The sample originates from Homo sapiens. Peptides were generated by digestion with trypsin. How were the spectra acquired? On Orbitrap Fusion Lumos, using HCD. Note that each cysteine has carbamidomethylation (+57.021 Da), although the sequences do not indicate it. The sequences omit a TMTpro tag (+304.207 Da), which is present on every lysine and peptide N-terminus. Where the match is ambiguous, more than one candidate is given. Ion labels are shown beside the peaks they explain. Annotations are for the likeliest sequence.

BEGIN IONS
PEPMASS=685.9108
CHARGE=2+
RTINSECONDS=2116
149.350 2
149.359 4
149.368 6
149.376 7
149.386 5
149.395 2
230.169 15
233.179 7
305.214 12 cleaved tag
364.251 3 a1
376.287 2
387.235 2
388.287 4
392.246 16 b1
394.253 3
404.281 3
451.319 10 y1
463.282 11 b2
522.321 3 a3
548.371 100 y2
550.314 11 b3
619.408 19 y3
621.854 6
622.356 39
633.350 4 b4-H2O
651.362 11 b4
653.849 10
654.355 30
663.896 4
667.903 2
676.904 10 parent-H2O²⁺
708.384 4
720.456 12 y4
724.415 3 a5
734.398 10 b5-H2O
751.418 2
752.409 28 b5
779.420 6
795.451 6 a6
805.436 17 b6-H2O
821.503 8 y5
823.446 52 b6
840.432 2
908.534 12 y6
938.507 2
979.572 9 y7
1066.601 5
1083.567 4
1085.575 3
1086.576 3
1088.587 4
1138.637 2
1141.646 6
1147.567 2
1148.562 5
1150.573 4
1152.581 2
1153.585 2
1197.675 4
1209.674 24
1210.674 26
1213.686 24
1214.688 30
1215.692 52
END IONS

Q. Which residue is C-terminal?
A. K (lysine).

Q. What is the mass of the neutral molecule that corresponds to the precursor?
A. 1369.807 Da, i.e. (m/z − 1.00728) × 2.

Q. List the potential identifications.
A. SASTTAPK
Confidence: 99%

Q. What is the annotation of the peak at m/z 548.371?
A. m/z 548.371 is identified as y2, representing the last 2 residues (PK), charge 1+.

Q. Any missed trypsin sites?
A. Zero missed sites.

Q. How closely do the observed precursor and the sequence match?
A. Error +0.6 ppm vs. calculated m/z 685.9104.